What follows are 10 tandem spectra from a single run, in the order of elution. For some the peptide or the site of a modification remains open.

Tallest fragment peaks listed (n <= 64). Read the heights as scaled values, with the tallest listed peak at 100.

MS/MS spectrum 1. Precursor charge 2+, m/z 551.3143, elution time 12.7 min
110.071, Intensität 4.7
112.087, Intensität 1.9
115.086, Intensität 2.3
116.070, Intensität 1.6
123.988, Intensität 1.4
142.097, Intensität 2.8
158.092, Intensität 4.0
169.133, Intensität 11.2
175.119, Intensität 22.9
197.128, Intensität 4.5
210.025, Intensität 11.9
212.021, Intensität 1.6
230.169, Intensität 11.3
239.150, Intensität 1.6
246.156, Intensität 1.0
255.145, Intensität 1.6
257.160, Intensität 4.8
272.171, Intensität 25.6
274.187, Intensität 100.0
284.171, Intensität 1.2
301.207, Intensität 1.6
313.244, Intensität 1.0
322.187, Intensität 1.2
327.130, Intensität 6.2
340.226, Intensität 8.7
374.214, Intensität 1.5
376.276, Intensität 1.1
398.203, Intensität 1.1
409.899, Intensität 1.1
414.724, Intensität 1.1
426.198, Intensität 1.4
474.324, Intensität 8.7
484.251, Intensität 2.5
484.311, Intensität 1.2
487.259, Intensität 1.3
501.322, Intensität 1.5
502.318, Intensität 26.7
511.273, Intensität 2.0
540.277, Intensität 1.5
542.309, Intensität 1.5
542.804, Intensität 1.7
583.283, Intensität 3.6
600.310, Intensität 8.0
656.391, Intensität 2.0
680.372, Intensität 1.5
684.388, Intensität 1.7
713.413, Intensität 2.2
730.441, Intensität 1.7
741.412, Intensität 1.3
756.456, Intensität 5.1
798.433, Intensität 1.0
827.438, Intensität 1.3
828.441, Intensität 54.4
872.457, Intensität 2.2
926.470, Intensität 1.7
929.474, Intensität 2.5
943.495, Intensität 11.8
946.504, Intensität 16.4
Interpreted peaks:
274.187 y2+
828.441 b7+
502.318 b3+
175.119 y1+
230.169 cleaved tag
474.324 a3+
600.310 y6+
327.130 int(PGGD)
257.160 y2-NH3+
158.092 y1-NH3+
583.283 y6-NH3+
713.413 b6+
656.391 b5+
112.087 imm. R-NH3
542.804 precursor-NH3++
542.309 precursor-H2O++
426.198 int(PGGDV)
484.311 b3-H2O+
414.724 b7++
Call: SGK[+229.1629]PGGDVR (prob. 0.98)
Organism: Mus musculus

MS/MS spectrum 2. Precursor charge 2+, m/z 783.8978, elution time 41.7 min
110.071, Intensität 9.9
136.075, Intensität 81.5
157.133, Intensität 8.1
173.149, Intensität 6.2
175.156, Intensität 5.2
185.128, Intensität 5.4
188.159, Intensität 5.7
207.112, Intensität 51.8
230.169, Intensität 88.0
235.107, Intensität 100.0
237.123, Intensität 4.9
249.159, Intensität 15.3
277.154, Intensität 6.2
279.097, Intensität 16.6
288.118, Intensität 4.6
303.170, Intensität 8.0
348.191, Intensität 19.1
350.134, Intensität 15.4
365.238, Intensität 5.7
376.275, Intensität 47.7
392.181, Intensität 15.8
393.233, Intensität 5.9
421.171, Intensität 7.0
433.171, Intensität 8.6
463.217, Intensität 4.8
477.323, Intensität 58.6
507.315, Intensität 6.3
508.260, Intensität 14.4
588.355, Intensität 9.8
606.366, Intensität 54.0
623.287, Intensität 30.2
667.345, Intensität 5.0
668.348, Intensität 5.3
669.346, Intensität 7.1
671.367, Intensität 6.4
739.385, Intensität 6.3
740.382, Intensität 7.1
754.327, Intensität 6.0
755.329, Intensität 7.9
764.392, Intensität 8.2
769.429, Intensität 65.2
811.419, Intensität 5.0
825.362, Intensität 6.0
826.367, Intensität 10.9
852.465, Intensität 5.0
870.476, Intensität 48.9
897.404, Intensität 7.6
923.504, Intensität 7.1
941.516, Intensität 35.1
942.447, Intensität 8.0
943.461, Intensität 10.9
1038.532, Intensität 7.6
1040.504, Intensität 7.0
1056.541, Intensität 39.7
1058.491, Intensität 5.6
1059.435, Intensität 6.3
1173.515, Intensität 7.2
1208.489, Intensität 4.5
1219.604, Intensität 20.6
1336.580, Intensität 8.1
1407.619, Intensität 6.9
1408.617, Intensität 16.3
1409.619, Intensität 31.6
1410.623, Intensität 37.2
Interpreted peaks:
235.107 b2+
230.169 cleaved tag
136.075 imm. Y
769.429 y4+
477.323 y2+
606.366 y3+
207.112 a2+
870.476 y5+
376.275 y1+
1056.541 y7+
941.516 y6+
1219.604 y8+
348.191 b3+
279.097 int(YD)
392.181 int(LYD)
350.134 int(YDA)
249.159 int(LY-CO)
588.355 y3-H2O+
157.133 int(AL-CO)
1038.532 y7-H2O+
1173.515 b10-H2O+
923.504 y6-H2O+
277.154 int(LY)
185.128 int(AL)
852.465 y5-H2O+
463.217 int(ALYD)
288.118 int(DAT)
Call: YALYDATYETK[+229.1629] (prob. 0.99)

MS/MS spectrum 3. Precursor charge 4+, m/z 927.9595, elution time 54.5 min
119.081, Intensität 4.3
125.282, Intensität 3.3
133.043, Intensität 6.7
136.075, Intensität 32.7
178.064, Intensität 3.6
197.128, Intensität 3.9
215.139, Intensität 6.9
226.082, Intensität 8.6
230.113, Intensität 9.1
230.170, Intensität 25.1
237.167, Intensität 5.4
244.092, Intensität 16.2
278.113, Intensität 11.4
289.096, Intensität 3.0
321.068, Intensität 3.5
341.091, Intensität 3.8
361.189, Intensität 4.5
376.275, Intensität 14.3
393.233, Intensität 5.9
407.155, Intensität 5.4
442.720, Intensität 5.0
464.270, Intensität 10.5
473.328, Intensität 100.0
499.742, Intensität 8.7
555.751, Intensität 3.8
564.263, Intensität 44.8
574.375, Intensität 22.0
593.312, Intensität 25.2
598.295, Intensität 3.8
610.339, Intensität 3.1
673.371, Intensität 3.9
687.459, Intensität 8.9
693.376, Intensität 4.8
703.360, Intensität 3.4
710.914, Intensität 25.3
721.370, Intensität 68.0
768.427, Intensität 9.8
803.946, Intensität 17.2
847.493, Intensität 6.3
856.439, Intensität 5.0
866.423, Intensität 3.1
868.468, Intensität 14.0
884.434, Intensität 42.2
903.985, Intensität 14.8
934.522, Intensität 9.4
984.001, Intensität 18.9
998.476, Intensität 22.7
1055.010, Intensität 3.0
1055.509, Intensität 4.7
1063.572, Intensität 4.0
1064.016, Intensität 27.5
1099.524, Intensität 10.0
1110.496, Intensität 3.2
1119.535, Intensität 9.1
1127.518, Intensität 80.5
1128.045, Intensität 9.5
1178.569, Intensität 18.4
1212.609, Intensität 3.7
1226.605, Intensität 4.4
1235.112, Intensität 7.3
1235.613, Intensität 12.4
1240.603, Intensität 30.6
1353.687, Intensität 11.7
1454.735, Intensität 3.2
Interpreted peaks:
473.328 y2+
1127.518 b7+
721.370 b4+
884.434 b5+
136.075 imm. Y
1240.603 b8+
1064.016 y14++
710.914 y8++
593.312 b3+
230.170 cleaved tag
998.476 b6+
574.375 y3+
984.001 y13++
1178.569 y16++
803.946 y10++
244.092 int(NE)
903.985 y12++
376.275 y1+
868.468 y11++
1235.613 y17++ M+1
1353.687 b9+
278.113 int(YN)
464.270 b2+
1099.524 a7+
768.427 y9++
1128.045 y15++
934.522 y6+
1119.535 y15-NH3++
230.113 int(TQ)
687.459 y4+
226.082 int(NE-H2O)
1235.112 y17++
215.139 int(LT)
133.043 imm. C(cam)
847.493 y5+
393.233 b1+
407.155 int(YNE)
237.167 y2++
856.439 a5+
693.376 a4+
1055.509 y14-NH3++
1226.605 y17-NH3++
1063.572 y7+
197.128 int(LT-H2O)
673.371 int(EADK[+229.1629])
1212.609 a8+
321.068 int(C[+57.0215]C[+57.0215])
703.360 b4-H2O+
1110.496 b7-NH3+
1454.735 b10+
866.423 b5-H2O+
1055.010 y14-H2O++
289.096 int(QC[+57.0215])
Call: [+229.1629]-YAEQYNEILTQC[+57.0215]C[+57.0215]AEADK[+229.1629]ESC[+57.0215]LTPK[+229.1629] (prob. 0.99)
Organism: Mus musculus

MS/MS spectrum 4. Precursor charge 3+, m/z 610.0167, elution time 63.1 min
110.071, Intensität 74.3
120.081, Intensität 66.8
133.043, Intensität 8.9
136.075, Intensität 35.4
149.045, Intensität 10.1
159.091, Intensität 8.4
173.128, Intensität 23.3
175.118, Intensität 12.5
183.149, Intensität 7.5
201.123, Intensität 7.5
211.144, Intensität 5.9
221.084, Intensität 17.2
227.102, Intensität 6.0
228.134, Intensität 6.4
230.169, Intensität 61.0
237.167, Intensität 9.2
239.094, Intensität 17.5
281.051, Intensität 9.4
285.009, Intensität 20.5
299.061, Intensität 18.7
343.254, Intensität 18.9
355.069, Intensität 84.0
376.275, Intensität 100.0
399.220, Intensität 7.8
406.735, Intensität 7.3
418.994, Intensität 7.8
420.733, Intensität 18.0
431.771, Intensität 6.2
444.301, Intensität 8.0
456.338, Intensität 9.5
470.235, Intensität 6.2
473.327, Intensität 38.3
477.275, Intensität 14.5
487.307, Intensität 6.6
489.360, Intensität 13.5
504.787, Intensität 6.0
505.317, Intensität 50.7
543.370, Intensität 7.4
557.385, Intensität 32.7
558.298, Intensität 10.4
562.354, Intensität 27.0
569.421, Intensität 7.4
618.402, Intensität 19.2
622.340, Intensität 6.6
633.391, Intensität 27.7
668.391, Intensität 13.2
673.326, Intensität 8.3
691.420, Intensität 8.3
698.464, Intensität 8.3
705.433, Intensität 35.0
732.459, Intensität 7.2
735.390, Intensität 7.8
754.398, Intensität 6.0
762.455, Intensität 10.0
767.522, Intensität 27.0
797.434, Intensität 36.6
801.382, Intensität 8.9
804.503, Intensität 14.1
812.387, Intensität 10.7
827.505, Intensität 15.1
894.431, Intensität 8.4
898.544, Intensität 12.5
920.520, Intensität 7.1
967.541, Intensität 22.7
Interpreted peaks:
376.275 y1+
230.169 cleaved tag
505.317 y2+
705.433 y4+
618.402 y3+
804.503 y5+
812.387 b7+
894.431 b8-NH3+
487.307 y2-H2O+
228.134 b2+
470.235 b4+
Call: LNQNLNDVLVSLEK[+229.1629] (prob. 0.99)
Organism: Mus musculus

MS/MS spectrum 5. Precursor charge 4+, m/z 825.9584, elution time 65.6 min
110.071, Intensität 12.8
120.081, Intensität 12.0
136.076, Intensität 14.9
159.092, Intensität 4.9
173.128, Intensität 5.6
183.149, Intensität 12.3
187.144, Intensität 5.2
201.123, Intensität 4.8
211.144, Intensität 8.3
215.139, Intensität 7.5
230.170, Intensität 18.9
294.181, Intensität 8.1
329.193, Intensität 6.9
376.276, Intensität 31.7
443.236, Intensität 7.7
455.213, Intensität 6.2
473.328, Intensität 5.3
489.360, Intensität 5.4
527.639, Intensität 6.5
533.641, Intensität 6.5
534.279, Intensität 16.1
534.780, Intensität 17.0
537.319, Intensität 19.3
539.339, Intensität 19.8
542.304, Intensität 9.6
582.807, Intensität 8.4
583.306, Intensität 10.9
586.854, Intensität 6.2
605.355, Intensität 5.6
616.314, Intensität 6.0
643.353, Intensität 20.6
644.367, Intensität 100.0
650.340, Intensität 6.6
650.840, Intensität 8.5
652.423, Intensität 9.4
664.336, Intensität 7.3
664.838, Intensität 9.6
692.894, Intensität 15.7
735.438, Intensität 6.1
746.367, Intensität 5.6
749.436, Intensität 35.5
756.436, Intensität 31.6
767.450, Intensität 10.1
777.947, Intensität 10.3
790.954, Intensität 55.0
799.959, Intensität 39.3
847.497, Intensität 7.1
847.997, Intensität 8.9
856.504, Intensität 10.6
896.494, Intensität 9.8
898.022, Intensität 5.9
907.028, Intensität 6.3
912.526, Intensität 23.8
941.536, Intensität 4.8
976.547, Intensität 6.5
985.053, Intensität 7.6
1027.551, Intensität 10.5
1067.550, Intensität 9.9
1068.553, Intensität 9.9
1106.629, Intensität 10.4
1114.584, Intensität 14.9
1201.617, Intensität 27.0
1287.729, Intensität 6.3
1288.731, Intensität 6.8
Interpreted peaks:
644.367 b9++
790.954 b12-H2O++
799.959 b12++
749.436 b11++
756.436 y7+
1201.617 y12+
912.526 y9+
643.353 y6+
537.319 b7++
230.170 cleaved tag
692.894 b10++
1114.584 y11+
136.076 imm. Y
183.149 int(IP-CO)
856.504 b13++
1027.551 y10+
542.304 y5+
847.997 b13-H2O++ M+1
211.144 int(IP)
443.236 y4+
985.053 b16-H2O++
215.139 int(LT)
847.497 b13-H2O++
329.193 y3+
1288.731 b9+ M+1
533.641 b12+++
1287.729 b9+
907.028 b14++
586.854 b8++
898.022 b14-H2O++
173.128 int(SL-CO)
187.144 int(LT-CO)
201.123 int(SL)
941.536 b15-H2O++
Call: [+229.1629]-KYRIPADVDPLTITSSLSSDGVLTVNGPR (prob. 0.75); else K[+229.1629]YRIPADVDPLTITSSLSSDGVLTVNGPR (prob. 0.20)
Organism: Mus musculus

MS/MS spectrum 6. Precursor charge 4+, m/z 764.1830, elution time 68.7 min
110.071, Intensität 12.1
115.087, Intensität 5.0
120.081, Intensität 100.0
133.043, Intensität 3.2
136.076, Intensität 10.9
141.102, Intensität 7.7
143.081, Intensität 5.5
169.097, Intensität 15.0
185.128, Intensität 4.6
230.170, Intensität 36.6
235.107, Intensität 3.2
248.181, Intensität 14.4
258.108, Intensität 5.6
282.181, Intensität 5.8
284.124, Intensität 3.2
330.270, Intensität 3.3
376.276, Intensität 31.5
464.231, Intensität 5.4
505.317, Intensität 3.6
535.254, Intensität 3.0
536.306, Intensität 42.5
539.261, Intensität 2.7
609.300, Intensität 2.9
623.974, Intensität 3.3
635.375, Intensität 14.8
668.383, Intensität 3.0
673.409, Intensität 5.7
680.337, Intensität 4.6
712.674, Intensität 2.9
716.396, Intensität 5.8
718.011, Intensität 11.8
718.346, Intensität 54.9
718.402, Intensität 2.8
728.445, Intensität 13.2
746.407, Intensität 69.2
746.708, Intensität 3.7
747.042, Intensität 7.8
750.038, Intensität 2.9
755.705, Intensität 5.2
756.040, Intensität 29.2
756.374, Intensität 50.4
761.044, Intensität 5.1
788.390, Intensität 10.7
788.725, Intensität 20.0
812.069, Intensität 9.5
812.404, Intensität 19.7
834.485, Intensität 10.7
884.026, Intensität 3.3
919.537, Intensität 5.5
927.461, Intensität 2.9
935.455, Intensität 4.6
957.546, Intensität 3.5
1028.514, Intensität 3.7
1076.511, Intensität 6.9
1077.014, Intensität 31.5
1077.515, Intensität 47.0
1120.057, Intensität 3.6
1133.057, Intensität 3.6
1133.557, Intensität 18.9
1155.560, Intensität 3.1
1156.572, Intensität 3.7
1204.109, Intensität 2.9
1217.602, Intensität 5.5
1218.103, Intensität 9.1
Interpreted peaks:
230.170 cleaved tag
376.276 y1+
728.445 b9++
136.076 imm. Y
834.485 b11++
919.537 b13++
505.317 y2+
884.026 b12++
668.383 y3+
Call: [+229.1629]-LVVDLK[+229.1629]DVDPDVAYSSIPYEK[+229.1629] picked at isotope +1 (prob. 0.70)

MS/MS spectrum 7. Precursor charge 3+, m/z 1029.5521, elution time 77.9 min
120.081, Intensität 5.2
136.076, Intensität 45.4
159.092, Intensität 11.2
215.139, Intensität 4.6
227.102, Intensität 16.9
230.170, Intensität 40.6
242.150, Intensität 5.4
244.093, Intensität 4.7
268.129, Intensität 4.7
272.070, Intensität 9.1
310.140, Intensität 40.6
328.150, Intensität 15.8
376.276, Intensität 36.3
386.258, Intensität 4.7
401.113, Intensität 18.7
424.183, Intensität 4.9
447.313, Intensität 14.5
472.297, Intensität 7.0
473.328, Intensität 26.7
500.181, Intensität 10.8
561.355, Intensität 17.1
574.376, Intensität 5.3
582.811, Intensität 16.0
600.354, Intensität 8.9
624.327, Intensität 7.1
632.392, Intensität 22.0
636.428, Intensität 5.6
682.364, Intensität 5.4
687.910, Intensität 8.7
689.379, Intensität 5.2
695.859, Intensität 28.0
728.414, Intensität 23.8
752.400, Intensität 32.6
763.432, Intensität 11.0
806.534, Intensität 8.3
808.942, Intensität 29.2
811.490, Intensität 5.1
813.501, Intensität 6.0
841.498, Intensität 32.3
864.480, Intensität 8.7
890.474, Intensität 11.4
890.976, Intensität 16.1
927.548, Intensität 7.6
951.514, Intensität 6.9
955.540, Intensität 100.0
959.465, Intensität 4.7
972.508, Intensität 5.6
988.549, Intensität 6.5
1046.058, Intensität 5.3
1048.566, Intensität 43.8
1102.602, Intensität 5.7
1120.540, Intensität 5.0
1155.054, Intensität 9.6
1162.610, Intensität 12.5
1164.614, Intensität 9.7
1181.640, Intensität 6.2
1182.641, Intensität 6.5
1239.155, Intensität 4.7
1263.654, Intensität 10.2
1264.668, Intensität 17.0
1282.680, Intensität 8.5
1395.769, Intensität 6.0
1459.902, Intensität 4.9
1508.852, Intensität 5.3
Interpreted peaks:
955.540 b6+
1048.566 y8+
230.170 cleaved tag
310.140 int(PET-H2O)
376.276 y1+
841.498 b5+
728.414 b4+
632.392 y4+
561.355 y3+
1264.668 b9-H2O+
227.102 int(PE)
328.150 int(PET)
447.313 y2+
1162.610 y9+
159.092 imm. W
763.432 y5+
1263.654 y10+
1164.614 b8-NH3+
600.354 b3+
864.480 y6+
1282.680 b9+
927.548 a6+
472.297 b2+
951.514 y7+
1182.641 b8+ M+1
1181.640 b8+
1395.769 b10+
813.501 a5+
242.150 int(QL)
1508.852 b11+
215.139 int(TL)
Call: [+229.1629]-IEQQLNPETLLQWTNPSTMANAK[+229.1629] picked at isotope +1 (prob. 0.99)
Organism: Mus musculus

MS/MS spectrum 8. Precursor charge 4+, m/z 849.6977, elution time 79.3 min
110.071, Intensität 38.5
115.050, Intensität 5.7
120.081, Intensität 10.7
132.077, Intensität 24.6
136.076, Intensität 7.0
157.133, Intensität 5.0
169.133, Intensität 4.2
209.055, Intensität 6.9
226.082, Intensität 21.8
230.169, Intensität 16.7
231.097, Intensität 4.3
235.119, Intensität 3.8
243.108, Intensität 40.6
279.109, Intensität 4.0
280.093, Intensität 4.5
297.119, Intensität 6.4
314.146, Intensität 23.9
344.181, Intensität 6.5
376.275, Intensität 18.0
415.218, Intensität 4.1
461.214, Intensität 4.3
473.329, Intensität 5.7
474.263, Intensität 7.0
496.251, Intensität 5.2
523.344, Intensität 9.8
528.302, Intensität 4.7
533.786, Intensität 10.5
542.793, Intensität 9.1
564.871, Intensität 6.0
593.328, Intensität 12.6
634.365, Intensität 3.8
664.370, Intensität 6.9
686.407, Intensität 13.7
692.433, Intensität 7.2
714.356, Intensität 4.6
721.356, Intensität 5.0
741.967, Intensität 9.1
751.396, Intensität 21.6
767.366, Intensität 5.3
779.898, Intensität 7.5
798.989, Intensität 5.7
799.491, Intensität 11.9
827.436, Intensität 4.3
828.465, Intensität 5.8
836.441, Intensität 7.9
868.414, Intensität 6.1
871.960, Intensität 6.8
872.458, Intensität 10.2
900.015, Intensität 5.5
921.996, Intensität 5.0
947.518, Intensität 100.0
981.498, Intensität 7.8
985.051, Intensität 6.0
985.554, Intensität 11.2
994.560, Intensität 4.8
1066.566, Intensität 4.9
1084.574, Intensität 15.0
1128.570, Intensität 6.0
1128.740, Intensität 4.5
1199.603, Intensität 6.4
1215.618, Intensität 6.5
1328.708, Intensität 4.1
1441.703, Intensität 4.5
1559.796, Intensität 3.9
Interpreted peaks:
947.518 y7+
243.108 b2+
110.071 imm. H
314.146 b3+
226.082 b2-NH3+
751.396 y5+
376.275 y1+
230.169 cleaved tag
1084.574 y8+
593.328 y3+
120.081 imm. F
533.786 y8-H2O++
872.458 y14++ M+1
542.793 y8++
836.441 y13++
779.898 y12++
474.263 y7++
664.370 y4+
871.960 y14++
344.181 int(ITE)
1215.618 y9+
297.119 b3-NH3+
721.356 b14++
1066.566 y8-H2O+
714.356 b7-H2O+
1441.703 b14+
231.097 int(TE)
461.214 b4+
827.436 b16++
1328.708 y10+
415.218 int(AITE)
235.119 int(HP)
Call: NQAFLTGSHISVADLVAITELMHPVSAGC[+57.0215]K[+229.1629] (prob. 0.99)
Organism: Mus musculus

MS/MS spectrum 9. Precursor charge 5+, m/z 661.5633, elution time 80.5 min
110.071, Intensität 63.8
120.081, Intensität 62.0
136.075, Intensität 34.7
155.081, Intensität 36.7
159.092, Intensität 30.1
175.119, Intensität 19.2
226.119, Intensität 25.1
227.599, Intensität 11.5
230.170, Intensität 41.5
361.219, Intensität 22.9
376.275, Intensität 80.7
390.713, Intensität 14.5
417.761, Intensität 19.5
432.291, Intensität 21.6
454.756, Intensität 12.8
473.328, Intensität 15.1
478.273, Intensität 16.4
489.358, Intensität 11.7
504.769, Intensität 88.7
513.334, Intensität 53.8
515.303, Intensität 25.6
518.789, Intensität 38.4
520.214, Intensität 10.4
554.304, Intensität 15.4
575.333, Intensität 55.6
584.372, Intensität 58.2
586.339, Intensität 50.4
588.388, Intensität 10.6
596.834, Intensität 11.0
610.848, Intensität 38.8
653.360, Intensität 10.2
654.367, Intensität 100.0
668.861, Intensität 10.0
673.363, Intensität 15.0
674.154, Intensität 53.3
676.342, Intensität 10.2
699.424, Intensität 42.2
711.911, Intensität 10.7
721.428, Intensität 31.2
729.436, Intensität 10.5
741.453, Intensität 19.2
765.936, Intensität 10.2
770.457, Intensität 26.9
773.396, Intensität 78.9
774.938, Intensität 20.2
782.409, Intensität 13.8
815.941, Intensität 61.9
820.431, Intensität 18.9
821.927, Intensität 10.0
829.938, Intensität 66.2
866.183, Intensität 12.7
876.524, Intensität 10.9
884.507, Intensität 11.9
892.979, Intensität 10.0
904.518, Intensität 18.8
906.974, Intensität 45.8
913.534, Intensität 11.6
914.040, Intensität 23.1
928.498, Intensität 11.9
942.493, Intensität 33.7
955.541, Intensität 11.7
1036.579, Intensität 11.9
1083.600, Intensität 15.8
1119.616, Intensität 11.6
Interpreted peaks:
654.367 y10++
376.275 y1+
773.396 b14++
829.938 b15++
110.071 imm. H
584.372 y3+
575.333 y8++
513.334 y2+
586.339 b4+
906.974 b17++
699.424 b5+
230.170 cleaved tag
610.848 y9++
518.789 y7++
155.081 int(PG)
942.493 b18++
721.428 y4+
770.457 b6+
515.303 b3+
226.119 int(PGA)
361.219 y4++
774.938 y13++
417.761 y5++
1083.600 b10+
1036.579 y7+
884.507 b7+
955.541 b8+
765.936 y13-H2O++
Call: [+229.1629]-VADALANAAGHLDD[-18.0106]LPGALSALSDLHAHK[+229.1629] (prob. 0.45); else [+229.1629]-VADALANAAGHLD[-18.0106]DLPGALSALSDLHAHK[+229.1629] (prob. 0.45)

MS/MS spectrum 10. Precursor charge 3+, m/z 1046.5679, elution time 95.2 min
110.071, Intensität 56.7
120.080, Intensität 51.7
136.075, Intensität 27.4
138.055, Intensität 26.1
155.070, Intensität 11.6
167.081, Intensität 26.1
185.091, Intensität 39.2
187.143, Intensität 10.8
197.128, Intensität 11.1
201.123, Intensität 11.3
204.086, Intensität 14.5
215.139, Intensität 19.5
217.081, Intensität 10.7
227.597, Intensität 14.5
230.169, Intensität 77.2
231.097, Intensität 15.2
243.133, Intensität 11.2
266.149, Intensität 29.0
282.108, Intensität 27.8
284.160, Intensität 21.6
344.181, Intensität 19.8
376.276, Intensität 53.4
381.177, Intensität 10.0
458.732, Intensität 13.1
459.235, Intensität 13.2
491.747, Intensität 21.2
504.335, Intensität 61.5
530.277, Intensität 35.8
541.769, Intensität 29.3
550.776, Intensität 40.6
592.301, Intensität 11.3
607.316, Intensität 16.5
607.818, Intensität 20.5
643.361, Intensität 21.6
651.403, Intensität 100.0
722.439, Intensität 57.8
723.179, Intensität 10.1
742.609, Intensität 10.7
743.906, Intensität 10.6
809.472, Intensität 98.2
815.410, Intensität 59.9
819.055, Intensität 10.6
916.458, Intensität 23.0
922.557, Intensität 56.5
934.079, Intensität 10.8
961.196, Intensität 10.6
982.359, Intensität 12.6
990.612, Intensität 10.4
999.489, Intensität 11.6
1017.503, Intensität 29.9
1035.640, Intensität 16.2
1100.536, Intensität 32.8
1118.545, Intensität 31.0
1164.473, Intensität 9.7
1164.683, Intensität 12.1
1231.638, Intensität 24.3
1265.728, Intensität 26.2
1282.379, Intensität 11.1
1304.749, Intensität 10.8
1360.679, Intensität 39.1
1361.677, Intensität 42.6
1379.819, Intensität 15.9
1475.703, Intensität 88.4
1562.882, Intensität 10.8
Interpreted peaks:
651.403 y3+
809.472 y5+
1475.703 b12+
230.169 cleaved tag
504.335 y2+
815.410 b6+
722.439 y4+
922.557 y6+
376.276 y1+
120.080 imm. F
1361.677 b11+ M+1
185.091 int(PS)
1360.679 b11+
530.277 b3+
1100.536 b9-H2O+
1118.545 b9+
1017.503 b8+
266.149 int(PSV-H2O)
1265.728 y9+
167.081 int(PS-H2O)
1231.638 b10+
916.458 b7+
643.361 b4+
284.160 int(PSV)
344.181 int(TLE)
215.139 int(TL)
1035.640 y7+
231.097 int(TE)
1164.683 y8+
999.489 b8-H2O+
201.123 int(LS)
243.133 int(LE)
197.128 int(TL-H2O)
187.143 int(TL-CO)
217.081 int(DT)
Call: [+229.1629]-GQDLGDTTTLEDPSVITEILSAFQK[+229.1629] picked at isotope +1 (prob. 0.90)
Organism: Mus musculus

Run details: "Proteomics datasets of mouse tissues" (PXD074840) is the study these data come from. Sample species: Mus musculus. The sample: strain: C57BL/6N; sex: male and female mixed in TMT set. Cleavage enzyme: trypsin. Note that the data were acquired on Orbitrap Exploris 240 with HCD fragmentation.